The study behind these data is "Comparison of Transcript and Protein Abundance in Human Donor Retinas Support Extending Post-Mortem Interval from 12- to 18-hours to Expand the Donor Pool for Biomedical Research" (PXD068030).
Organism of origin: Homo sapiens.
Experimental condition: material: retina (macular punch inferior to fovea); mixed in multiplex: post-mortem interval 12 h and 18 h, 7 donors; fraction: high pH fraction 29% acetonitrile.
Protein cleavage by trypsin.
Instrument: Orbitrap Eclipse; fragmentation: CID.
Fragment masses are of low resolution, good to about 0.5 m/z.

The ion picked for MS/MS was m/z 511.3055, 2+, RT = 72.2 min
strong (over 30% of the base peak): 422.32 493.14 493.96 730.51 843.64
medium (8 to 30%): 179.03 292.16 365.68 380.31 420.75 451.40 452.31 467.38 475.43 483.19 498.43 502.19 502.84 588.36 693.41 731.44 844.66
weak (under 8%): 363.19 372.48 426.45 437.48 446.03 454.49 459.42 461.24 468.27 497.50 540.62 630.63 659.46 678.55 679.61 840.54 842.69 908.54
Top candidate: (tmtpro)-GLIAAIC(cam)
Confidence: high, 90%
Could also be: (tmtpro)-GILAAIC(cam) [very low, 10%]
Leucine and isoleucine cannot be told apart here.
Mods: a TMTpro tag on the N-terminus and carbamidomethylation on C7 | Formula: C39[13C]7H81N9[15N]2O12S | Calculated monoisotopic mass: 1020.5962 Da | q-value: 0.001 | Measured neutral mass: 1020.596 Da | Peptide ends: one end was not made by the enzyme
What each peak is for the leading candidate:
| m/z | ion |
|---|---|
| 179.03 | y1 |
| 292.16 | y2 |
| 363.19 | y3 |
| 475.43 | b2 |
| 502.19 | p-H2O^2 |
| 588.36 | b3 |
| 659.46 | b4 |
| 730.51 | b5 |
| 731.44 | b5 13C |
| 843.64 | b6 |
| 844.66 | b6 13C |